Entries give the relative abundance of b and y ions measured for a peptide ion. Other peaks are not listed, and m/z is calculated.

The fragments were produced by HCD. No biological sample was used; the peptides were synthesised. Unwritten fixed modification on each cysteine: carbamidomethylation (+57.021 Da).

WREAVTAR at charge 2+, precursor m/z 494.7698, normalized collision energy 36
175.119 100 [y1]
246.156 7 [y2]
343.188 20 [b2]
347.204 14 [y3]
372.195 6 [b6++]
401.730 21 [y7++]
446.272 13 [y4]
472.230 8 [b3]
517.309 38 [y5]
543.267 18 [b4]
642.336 31 [b5]
646.352 87 [y6]
743.383 34 [b6]
814.421 23 [b7]

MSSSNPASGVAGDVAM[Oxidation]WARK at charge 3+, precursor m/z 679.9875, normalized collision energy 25
147.113 7 [y1]
219.080 12 [b2]
306.112 2 [b3]
507.187 6 [b5]
525.263 3 [y9++]
560.782 3 [y10++]
638.827 5 [y12++]
682.343 8 [y13++]
717.862 6 [y14++]
766.388 100 [y15++]
778.403 3 [y6]
823.409 16 [y16++]
866.925 12 [y17++]
877.471 2 [y7]
910.441 34 [y18++]
953.957 27 [y19++]
992.498 4 [y8]
1049.520 2 [y9]
1120.557 2 [y10]

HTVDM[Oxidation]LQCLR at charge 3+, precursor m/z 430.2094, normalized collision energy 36
175.119 90 [y1]
239.114 56 [b2]
288.203 21 [y2]
338.182 19 [b3]
448.234 79 [y3]
453.209 100 [b4]
576.292 47 [y4]
600.245 24 [b5]
689.376 31 [y5]

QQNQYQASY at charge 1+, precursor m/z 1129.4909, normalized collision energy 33
182.081 7 [y1]
257.124 27 [b2]
269.113 8 [y2]
371.167 100 [b3]
468.209 6 [y4]
499.226 31 [b4]
662.289 27 [b5]
790.348 5 [b6]
861.385 6 [b7]
948.417 7 [b8]

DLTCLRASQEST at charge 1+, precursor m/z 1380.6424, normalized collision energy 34
229.118 9 [b2]
330.166 7 [b3]
464.199 3 [y4]
490.197 15 [b4]
603.281 12 [b5]
759.382 35 [b6]
778.369 10 [y7]
830.419 8 [b7]
891.453 13 [y8]
917.451 10 [b8]
1045.510 3 [b9]
1051.484 7 [y9]
1152.531 6 [y10]
1174.552 41 [b10]
1261.584 15 [b11]
1265.615 100 [y11]

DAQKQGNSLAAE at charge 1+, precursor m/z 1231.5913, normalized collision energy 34
148.060 2 [y1]
187.071 23 [b2]
290.135 2 [y3]
315.130 48 [b3]
403.219 3 [y4]
443.225 33 [b4]
571.283 100 [b5]
742.348 32 [b7]
789.374 16 [y8]
829.380 18 [b8]
917.469 34 [y9]
942.464 18 [b9]
1013.501 19 [b10]
1045.527 5 [y10]
1084.538 13 [b11]
1116.564 8 [y11]

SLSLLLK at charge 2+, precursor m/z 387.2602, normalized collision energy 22
147.113 3 [y1]
201.123 27 [b2]
260.197 4 [y2]
287.202 1 [y5++]
288.155 2 [b3]
343.744 2 [y6++]
373.281 4 [y3]
401.239 1 [b4]
486.365 4 [y4]
514.324 1 [b5]
573.397 100 [y5]
627.408 1 [b6]
686.481 3 [y6]

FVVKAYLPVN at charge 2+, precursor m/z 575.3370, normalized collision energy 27
133.061 48 [y1]
232.129 3 [y2]
247.144 27 [b2]
329.182 56 [y3]
346.213 4 [b3]
354.708 1 [b6++]
411.250 13 [b7++]
442.266 7 [y4]
452.269 1 [y8++]
459.776 50 [b8++]
474.307 2 [b4]
509.310 1 [b9++]
545.345 5 [b5]
676.366 1 [y6]
708.408 13 [b6]
804.461 3 [y7]
821.492 100 [b7]
903.530 10 [y8]
918.545 1 [b8]
1002.598 1 [y9]
1017.613 17 [b9]

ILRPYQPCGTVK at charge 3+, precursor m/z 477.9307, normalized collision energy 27
147.113 14 [y1]
227.175 8 [b2]
246.181 3 [y2]
322.200 2 [b5++]
331.171 24 [y6++]
383.277 8 [b3]
386.229 19 [b6++]
404.250 8 [y4]
434.756 12 [b7++]
525.258 2 [y9++]
543.282 1 [b9++]
564.281 11 [y5]
603.308 27 [y10++]
643.393 31 [b5]
659.850 31 [y11++]
661.334 100 [y6]
771.451 19 [b6]